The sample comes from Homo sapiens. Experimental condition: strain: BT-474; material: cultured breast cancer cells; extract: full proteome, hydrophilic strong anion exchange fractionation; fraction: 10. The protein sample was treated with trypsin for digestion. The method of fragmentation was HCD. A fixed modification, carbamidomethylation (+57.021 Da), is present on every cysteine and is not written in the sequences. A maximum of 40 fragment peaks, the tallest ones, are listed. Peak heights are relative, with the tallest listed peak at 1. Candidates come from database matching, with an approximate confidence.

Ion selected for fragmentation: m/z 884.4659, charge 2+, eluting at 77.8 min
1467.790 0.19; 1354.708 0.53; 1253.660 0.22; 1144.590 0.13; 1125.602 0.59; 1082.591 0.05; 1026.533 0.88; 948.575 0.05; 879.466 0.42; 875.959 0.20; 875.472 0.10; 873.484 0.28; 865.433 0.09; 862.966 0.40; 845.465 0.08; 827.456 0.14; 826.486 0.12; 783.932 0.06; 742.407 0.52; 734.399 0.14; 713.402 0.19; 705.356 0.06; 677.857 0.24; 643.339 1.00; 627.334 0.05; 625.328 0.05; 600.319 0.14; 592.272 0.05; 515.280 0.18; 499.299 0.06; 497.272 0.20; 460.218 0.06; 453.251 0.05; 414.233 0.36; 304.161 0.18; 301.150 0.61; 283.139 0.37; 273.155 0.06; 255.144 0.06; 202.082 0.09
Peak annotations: y2 +ER at 304.16, y7 at 879.47, y10 +QVF at 1253.66, y10^2 at 627.33, y11 +T at 1354.71, y11^2 at 677.86, y12 +I at 1467.79, y12^2 at 734.40, y13^2 +V at 783.93, y14^2 +S at 827.46, b2 +(+43.01)-AS at 202.08, b3 +V at 301.15, b4 +I at 414.23, b5 +T at 515.28, b6 +Q at 643.34, b7 +V at 742.41, b9 +FH at 1026.53, b10 +V at 1125.60, b3-H2O at 283.14, b5-H2O at 497.27, b6-H2O at 625.33, a3 at 273.16, precursor-H2O^2 at 875.47, precursor-NH3^2 at 875.96
Best hit: (+43.01)-ASVITQVFHVPLEER
How sure: highly likely
Error: -8.1 ppm
Matched intensity: 80%
Bond coverage: 11 of 14
Source protein: Vigilin (HDLBP, Q00341)
Position in protein: 73-87
Protein's organism: Homo sapiens
Order not shown by the fragments: P11-E13, E14-R15